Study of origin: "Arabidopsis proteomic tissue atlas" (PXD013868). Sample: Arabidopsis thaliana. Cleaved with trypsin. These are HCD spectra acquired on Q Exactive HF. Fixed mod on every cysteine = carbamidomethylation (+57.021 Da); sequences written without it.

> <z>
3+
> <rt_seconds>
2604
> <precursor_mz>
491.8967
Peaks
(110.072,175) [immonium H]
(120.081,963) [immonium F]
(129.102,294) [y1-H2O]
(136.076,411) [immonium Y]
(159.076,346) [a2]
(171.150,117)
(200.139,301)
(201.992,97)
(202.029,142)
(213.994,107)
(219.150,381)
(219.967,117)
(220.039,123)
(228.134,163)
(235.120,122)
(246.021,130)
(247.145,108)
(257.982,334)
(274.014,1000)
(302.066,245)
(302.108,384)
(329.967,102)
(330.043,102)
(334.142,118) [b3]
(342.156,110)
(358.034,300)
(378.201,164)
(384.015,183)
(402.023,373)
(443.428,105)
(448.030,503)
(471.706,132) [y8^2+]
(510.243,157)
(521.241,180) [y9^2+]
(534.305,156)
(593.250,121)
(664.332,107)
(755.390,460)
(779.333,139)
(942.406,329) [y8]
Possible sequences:
- DAFVVYQ[Deamidated]GHHGDK: 50%
- another sequence or form: 50%